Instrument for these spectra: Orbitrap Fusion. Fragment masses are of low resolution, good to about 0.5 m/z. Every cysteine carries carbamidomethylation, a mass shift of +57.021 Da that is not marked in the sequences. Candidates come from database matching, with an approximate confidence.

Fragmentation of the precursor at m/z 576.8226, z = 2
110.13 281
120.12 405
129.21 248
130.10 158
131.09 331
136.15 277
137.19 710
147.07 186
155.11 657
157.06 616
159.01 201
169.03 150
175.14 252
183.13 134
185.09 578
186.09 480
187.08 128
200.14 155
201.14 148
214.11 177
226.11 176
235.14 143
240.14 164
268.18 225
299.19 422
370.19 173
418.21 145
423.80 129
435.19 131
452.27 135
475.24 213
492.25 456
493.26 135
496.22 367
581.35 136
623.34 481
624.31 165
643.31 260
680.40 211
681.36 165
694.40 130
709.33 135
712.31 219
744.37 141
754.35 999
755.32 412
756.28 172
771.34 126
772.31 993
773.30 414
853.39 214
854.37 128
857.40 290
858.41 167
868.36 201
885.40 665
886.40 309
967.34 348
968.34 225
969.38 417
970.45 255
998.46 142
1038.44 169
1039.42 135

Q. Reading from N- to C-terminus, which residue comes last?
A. Lysine, symbol K.

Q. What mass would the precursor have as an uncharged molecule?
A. Applying (m/z − 1.00728) × 2 yields 1151.631 Da.

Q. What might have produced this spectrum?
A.
* R(+10.01)DVDFELIK(+8.01) (0.98)

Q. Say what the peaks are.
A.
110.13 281 n/a
120.12 405 imm(F)
129.21 248 n/a
130.10 158 n/a
131.09 331 n/a
136.15 277 n/a
137.19 710 y1-H2O
147.07 186 n/a
155.11 657 y1
157.06 616 n/a
159.01 201 n/a
169.03 150 n/a
175.14 252 n/a
183.13 134 n/a
185.09 578 n/a
186.09 480 n/a
187.08 128 n/a
200.14 155 n/a
201.14 148 n/a
214.11 177 n/a
226.11 176 n/a
235.14 143 n/a
240.14 164 n/a
268.18 225 y2
299.19 422 n/a
370.19 173 n/a
418.21 145 n/a
423.80 129 n/a
435.19 131 n/a
452.27 135 n/a
475.24 213 n/a
492.25 456 n/a
493.26 135 n/a
496.22 367 b4
581.35 136 n/a
623.34 481 n/a
624.31 165 n/a
643.31 260 b5
680.40 211 n/a
681.36 165 n/a
694.40 130 n/a
709.33 135 n/a
712.31 219 n/a
744.37 141 a6
754.35 999 b6-H2O
755.32 412 b6-H2O 13C
756.28 172 n/a
771.34 126 n/a
772.31 993 y6 or b6
773.30 414 n/a
853.39 214 n/a
854.37 128 n/a
857.40 290 a7
858.41 167 n/a
868.36 201 b7-NH3
885.40 665 b7
886.40 309 b7 13C
967.34 348 n/a
968.34 225 n/a
969.38 417 n/a
970.45 255 n/a
998.46 142 b8
1038.44 169 n/a
1039.42 135 n/a

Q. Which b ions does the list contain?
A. b4, b5, b7 and b8.